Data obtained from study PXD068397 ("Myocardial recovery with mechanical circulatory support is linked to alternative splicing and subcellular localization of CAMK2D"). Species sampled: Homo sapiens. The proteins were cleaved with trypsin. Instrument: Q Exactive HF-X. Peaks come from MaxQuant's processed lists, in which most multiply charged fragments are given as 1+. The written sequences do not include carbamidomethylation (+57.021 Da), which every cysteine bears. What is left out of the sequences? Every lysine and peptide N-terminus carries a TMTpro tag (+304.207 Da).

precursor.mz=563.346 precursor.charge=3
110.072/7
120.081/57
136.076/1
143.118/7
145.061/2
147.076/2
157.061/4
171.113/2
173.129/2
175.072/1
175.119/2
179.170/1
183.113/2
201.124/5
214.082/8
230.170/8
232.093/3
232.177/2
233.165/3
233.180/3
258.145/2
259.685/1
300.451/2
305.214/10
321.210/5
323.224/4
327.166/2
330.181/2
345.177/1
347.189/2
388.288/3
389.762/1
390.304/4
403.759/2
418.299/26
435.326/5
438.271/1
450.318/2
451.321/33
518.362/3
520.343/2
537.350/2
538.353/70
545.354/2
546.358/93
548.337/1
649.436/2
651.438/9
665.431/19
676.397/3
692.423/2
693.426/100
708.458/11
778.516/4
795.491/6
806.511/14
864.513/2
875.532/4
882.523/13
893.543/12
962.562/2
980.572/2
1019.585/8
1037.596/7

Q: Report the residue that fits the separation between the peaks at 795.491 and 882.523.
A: A gap of 87.032 fits serine (S), residue mass 87.032.

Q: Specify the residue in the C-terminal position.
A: K, that is, lysine.

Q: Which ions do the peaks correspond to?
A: 451.321 -> y1 +K, 538.353 -> y2 +S, 651.438 -> y3 +L, 708.458 -> y4 +G, 795.491 -> y5 +S, 882.523 -> y6 +S, 418.299 -> b1 +L, 546.358 -> b2 +Q, 693.426 -> b3 +F, 806.511 -> b4 +I, 893.543 -> b5 +S, 980.572 -> b6 +S, 1037.596 -> b7 +G, 520.343 -> y2-H2O, 864.513 -> y6-H2O, 676.397 -> b3-NH3, 875.532 -> b5-H2O, 962.562 -> b6-H2O, 1019.585 -> b7-H2O, 390.304 -> a1, 518.362 -> a2, 665.431 -> a3, 778.516 -> a4, 143.118 -> int(GL-CO), 145.061 -> int(SG), 147.076 -> int(SS-CO), 157.061 -> int(SS-H2O), 171.113 -> int(GL), 173.129 -> int(IS-CO), 175.072 -> int(SS), 183.113 -> int(IS-H2O), 201.124 -> int(IS), 214.082 -> int(SSG-H2O), 232.093 -> int(SSG), 258.145 -> int(SGL), 345.177 -> int(ISSG), 120.081 -> imm. F, 305.214 -> cleaved tag

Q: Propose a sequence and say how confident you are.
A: LQFISSGLSK
Reliability: almost certain

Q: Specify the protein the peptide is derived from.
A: Aconitate hydratase, mitochondrial (ACO2, Q99798), residues 108 to 117.

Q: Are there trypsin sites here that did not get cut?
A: No.